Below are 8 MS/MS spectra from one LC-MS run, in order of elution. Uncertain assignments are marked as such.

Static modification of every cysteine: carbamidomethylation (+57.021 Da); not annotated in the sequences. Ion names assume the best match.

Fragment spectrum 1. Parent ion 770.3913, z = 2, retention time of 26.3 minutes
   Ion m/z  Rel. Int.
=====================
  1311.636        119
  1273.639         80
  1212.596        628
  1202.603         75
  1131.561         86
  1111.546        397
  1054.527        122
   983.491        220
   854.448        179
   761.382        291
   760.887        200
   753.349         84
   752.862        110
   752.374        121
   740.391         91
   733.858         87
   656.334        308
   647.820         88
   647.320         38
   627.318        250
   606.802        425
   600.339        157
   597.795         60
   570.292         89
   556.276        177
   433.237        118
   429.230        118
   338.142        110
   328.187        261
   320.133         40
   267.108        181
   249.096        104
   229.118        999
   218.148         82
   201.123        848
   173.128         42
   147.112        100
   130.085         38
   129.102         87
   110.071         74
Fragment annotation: y1 +K at 147.112; y2 +A at 218.148; y4 +NT at 433.237; y5 +H at 570.292; y6 +G at 627.318; y7 +L at 740.391; y8 +N at 854.448; y9 +E at 983.491; y10 +A at 1054.527; y11 +G at 1111.546; y11++ at 556.276; y12 +T at 1212.596; y12++ at 606.802; y13++ +V at 656.334; b2 +DI at 229.118; b3 +V at 328.187; b4 +T at 429.230; y1-H2O at 129.102; y1-NH3 at 130.085; y12-H2O++ at 597.795; y13-H2O++ at 647.320; y13-NH3++ at 647.820; a2 at 201.123; parent-H2O++ at 761.382; imm(H) at 110.071
First choice: DIVTGAENLGHNTAK
Chance of being right: 0.98
Other candidates: n/a
Residues whose order the peaks leave open: D1-I2, N12-T13

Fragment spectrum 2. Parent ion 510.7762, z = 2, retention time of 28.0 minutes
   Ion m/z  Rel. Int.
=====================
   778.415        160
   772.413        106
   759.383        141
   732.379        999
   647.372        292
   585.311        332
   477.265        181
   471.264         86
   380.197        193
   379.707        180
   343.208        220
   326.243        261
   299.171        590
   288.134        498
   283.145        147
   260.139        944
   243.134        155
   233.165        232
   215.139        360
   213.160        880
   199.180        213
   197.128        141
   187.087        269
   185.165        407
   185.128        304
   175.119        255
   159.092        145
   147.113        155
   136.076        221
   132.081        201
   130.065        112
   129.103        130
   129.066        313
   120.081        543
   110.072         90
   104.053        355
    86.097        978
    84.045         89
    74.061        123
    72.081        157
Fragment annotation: y1 +K at 147.113; y5 at 477.265; y7 +GI at 647.372; y8 +M at 778.415; b2 +EL at 243.134; y1-H2O at 129.103; a2 at 215.139; imm(T) at 74.061; imm(E-H2O) at 84.045; imm(L/I) at 86.097; imm(M) at 104.053
First choice: ELMGITGTAK
Chance of being right: 0.60
Other candidates: n/a

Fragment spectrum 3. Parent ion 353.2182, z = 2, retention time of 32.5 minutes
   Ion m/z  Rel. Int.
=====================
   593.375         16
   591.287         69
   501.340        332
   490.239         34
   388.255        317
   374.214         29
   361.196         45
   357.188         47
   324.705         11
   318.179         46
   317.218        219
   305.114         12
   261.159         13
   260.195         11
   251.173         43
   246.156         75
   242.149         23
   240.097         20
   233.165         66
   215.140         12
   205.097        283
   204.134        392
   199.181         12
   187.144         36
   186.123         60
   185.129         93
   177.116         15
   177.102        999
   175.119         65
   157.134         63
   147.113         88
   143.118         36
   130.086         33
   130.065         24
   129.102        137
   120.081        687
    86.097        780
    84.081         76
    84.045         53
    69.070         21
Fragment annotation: y1 +K at 147.113; y2 +G at 204.134; y3 +I at 317.218; y4 +A at 388.255; y5 +L at 501.340; y5++ at 251.173; y6++ +F at 324.705; b2 +GF at 205.097; b3 +L at 318.179; y1-H2O at 129.102; y1-NH3 at 130.086; y2-H2O at 186.123; a2 at 177.102; internal LA-CO at 157.134; internal LA at 185.129; internal FL-CO at 233.165; internal AIG at 242.149; internal FL at 261.159; imm(K-NH3) at 84.081; imm(L/I) at 86.097; imm(F) at 120.081
First choice: GFLAIGK
Chance of being right: 0.95
Other candidates: n/a
Residues whose order the peaks leave open: none

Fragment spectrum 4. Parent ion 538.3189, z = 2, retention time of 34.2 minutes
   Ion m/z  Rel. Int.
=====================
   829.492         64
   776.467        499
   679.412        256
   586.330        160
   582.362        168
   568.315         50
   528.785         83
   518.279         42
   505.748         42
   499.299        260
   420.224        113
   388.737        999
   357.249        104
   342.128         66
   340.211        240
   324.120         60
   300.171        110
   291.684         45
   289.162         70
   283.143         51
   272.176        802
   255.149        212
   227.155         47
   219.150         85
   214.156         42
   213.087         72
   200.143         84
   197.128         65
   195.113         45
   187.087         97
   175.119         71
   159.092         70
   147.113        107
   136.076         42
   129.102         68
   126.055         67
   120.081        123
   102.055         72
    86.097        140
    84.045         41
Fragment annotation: y1 +K at 147.113; y3 +PI at 357.249; y5 +PQ at 582.362; y5++ at 291.684; y6 +P at 679.412; y6++ at 340.211; y7 +P at 776.467; y7++ at 388.737; b2 +WI at 300.171; y1-H2O at 129.102; a2 at 272.176; internal PP at 195.113; internal PPPQ at 420.224; imm(Q-NH3) at 84.045; imm(L/I) at 86.097; imm(W) at 159.092
First choice: WIPPPQPIK
Chance of being right: 0.85
Other candidates: n/a
Residues whose order the peaks leave open: W1-I2, P5-Q6, P7-I8

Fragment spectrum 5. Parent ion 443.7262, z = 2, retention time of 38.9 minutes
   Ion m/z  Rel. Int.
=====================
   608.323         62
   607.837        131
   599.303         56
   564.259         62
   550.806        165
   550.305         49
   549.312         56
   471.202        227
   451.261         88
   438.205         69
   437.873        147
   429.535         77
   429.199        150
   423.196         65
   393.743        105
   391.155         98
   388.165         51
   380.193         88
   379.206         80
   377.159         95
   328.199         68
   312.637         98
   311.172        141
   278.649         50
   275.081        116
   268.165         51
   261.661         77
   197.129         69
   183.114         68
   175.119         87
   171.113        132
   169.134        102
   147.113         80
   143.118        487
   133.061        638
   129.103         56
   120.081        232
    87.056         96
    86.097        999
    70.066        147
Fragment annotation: none
First choice: unassigned

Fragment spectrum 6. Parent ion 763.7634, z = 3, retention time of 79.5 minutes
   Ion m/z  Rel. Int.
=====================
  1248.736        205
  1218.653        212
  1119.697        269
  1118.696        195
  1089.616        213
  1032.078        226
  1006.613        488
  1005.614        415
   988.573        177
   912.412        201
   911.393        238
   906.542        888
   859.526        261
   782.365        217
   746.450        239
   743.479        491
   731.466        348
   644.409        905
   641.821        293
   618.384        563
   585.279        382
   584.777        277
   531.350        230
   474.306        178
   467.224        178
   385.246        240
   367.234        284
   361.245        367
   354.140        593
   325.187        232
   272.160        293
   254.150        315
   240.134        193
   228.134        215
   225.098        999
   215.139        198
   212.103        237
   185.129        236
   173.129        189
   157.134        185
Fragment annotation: none
First choice: none found
Several fragments fit a peptide of similar m/z: SHELSEVEKELVYVGLSLVR, 3+, precursor 762.75. Ions: b2 at 225.098; b3 at 354.140; b4 at 467.224; y4 at 474.306; y6 at 644.409; y7 at 743.479; b7 at 782.365; y8 at 906.542; y9 at 1005.614; y10 at 1118.696

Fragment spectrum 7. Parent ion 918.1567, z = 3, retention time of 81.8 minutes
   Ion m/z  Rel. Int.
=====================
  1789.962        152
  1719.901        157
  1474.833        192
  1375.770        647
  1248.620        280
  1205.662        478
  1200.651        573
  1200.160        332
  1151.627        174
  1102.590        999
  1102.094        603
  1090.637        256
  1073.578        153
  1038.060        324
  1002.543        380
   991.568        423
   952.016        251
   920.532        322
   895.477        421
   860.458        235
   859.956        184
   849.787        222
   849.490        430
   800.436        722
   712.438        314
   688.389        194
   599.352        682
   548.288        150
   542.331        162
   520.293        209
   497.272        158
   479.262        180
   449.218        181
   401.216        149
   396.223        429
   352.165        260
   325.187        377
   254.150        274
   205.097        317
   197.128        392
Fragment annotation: none
First choice: no reliable match

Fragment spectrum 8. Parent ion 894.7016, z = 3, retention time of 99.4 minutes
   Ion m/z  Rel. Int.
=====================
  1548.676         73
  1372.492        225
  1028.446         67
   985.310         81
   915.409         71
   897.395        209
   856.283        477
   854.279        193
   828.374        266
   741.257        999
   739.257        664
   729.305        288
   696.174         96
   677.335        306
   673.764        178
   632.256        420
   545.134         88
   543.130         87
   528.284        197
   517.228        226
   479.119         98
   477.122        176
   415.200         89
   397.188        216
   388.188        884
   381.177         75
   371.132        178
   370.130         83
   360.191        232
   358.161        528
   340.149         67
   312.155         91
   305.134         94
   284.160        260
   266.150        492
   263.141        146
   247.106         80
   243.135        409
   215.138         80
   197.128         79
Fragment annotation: none
First choice: none found

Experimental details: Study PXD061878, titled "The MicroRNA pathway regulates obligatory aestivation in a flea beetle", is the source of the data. The biological source of the sample is Psylliodes chrysocephalus. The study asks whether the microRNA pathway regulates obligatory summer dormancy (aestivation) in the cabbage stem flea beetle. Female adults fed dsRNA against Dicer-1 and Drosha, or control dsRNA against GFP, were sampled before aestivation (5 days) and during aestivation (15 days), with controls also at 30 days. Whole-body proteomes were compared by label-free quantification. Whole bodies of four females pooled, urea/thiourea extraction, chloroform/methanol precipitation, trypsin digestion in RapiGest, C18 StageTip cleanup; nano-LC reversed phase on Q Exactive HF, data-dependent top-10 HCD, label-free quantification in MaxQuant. Sample conditions: material: whole body, adult females (pool of 4). Enzymatic digestion was performed using trypsin. Fragmentation was done with HCD.